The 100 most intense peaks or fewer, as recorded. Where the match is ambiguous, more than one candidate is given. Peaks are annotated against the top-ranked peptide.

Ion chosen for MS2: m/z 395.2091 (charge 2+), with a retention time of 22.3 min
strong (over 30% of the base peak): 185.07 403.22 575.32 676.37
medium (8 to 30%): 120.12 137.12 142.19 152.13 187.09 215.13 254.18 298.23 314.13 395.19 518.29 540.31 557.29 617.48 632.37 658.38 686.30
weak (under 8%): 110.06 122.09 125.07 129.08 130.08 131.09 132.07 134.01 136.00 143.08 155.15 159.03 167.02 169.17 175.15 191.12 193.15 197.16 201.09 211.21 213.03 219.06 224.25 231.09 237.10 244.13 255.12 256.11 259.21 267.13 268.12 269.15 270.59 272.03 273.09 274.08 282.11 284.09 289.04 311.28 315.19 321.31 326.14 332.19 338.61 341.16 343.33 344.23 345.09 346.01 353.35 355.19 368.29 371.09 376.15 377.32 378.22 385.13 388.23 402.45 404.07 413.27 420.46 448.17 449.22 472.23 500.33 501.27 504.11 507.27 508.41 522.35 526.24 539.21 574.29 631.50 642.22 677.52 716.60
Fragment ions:
ion	m/z
y1	185.07
y2	332.19
y3	403.22
y4	518.29
y5	575.32
y6	676.37
b2	215.13
y2-18	314.13
y5-18	557.29
y6-18	658.38
b2-18	197.16
b3-18	254.18
a2	187.09
a3	244.13
imm(F)	120.12
y3+i	404.07
y6+i	677.52
Leading candidate: LTGDAFR(+10)
Reliability: 99%
Other contenders: none close
Mods: a heavy SILAC label on R7
Calculated monoisotopic mass: 788.4056 Da
Bonds covered: 6 of 6
Source protein: Thioredoxin domain-containing protein 12 (TXNDC12, O95881)
Position in protein: 158-164
Precursor neutral mass: 788.404 Da

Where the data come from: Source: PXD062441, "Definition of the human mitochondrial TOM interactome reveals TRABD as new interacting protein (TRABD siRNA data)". This one is from Homo sapiens. The sample: strain: HEK293 Flp-In T-REx; material: whole cell lysate; medium: SILAC DMEM high glucose with 10% dialyzed FBS; time: 72 h after siRNA transfection; silac mix: TRABD siRNA versus non-targeting siRNA. Protein digestion was performed with trypsin. MS2 spectra: HCD, acquired on Orbitrap Ascend. Fragment masses are of low resolution, good to about 0.5 m/z.